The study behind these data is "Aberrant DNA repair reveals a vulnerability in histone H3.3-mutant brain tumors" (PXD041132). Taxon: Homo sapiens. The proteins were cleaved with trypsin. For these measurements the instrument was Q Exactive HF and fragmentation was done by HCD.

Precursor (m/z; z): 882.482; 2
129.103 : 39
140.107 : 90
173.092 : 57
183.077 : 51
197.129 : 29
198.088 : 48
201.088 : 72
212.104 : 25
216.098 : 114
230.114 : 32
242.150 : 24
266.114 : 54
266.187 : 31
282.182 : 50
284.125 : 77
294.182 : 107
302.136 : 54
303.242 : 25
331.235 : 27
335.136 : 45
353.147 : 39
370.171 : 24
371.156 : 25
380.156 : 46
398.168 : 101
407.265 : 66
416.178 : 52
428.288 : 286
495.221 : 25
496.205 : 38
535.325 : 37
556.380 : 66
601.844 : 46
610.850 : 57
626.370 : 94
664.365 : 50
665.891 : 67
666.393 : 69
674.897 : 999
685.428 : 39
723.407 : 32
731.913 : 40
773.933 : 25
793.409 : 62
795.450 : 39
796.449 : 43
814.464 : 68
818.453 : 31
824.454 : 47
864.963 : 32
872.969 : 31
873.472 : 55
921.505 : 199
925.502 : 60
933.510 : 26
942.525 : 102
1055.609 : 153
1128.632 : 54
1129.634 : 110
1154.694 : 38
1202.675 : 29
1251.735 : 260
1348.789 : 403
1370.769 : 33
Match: EATNPPVIQEEKPK[Propionyl]K - 0.90
Modifications: propionylation on K14
Formula: C78H130N20O26
Explained intensity: 77%
Backbone bonds with an ion: 12 of 14
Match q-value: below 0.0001
Species: Homo sapiens
Neutral mass: 1762.949 Da
Order not shown by the fragments: E1-A2, K14-K15
Fragment assignments:
y2	331.235
y3	428.288
y4	556.380
y5	685.428
y6	814.464
y7	942.525
y8	1055.609
y9	1154.694
y10	1251.735
y10++	626.370
y11	1348.789
y11++	674.897
y12++	731.913
b2	201.088
b3	302.136
b4	416.178
y1-H2O	129.103
y6-H2O	796.449
y7-NH3	925.502
y11-H2O++	665.891
y12-NH3++	723.407
y13-NH3++	773.933
b2-H2O	183.077
b3-H2O	284.125
b4-H2O	398.168
b5-H2O	495.221
b5-NH3	496.205
a2	173.092
precursor-H2O++	873.472
int. PV	197.129
int. TN-H2O	198.088
int. NP	212.104
int. TN	216.098
int. IQ	242.150
int. PK[Propionyl]	282.182
int. PPV	294.182
int. PPVI	407.265
int. PPVIQ	535.325
int. PPVIQE	664.365
y11-H2O++ M+1	666.393